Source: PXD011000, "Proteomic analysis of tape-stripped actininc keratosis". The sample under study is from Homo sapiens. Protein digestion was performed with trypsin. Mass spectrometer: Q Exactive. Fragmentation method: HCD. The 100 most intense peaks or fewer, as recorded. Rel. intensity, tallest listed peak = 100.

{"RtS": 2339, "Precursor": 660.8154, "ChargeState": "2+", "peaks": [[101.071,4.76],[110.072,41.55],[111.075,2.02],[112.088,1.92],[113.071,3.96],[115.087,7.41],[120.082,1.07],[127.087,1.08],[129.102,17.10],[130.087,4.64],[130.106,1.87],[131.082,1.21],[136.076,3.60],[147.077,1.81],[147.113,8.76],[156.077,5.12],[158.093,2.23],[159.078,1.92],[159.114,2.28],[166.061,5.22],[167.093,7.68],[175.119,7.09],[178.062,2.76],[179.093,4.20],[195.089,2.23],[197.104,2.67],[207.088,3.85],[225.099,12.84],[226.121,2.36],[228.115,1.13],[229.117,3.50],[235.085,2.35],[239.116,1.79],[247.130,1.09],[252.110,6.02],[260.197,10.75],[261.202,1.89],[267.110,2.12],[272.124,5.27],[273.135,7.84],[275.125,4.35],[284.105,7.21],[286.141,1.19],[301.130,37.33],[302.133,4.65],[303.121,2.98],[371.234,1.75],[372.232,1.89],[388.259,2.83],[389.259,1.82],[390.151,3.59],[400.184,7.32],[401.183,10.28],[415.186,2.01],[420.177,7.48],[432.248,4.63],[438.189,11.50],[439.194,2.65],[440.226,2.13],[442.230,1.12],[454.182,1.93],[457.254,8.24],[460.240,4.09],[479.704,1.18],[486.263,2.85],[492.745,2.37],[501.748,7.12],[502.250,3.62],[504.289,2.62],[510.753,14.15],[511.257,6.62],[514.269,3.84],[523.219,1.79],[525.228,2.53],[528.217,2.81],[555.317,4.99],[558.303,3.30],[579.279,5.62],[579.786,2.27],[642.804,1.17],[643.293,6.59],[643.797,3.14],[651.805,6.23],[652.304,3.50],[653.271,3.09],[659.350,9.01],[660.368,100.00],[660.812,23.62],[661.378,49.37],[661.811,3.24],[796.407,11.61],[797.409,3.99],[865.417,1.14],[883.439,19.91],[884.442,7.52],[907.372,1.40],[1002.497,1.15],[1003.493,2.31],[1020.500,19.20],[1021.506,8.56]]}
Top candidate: YHHSHTTPQGR 99%
Modifications: none | Formula: C56H81N21O17 | Mass error: +3.3 ppm | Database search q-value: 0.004 | Protein match: Filaggrin (FLG, P20930) | Protein positions: 1517-1527 | Neutral mass: 1319.616 Da | Cleavage: one end was not made by the enzyme | Stretches of unproven order: H5-T6, P8-G10
Ion assignments: immonium Q (101.07) | immonium H (110.07) | immonium H iso1 (111.08) | immonium R-NH3 (112.09) | immonium Y (136.08) | y1-NH3 (158.09) | y1 (175.12) | HS-CO internal (197.10) | HS-H2O internal (207.09) | HS internal (225.10) | PQ internal (226.12) | HT internal (239.12) | HH-CO internal (247.13) | a2 (273.14) | HH internal (275.13) | b2 (301.13) | b2 iso1 (302.13) | b3-H2O (420.18) | b3 (438.19) | b3 iso1 (439.19) | y4-NH3 (440.23) | y4 (457.25) | y9-H2O^2+ (501.75) | y9-H2O^2+ iso1 (502.25) | y9^2+ (510.75) | y9^2+ iso1 (511.26) | y5 (558.30) | y10^2+ (579.28) | y10^2+ iso1 (579.79) | precursor-H2O^2+ (651.81) | precursor-H2O^2+ iso1 (652.30) | precursor^2+ (660.81) | y7 (796.41) | y7 iso1 (797.41) | y8 (883.44) | y8 iso1 (884.44) | y9-H2O (1002.50) | y9 (1020.50) | y9 iso1 (1021.51)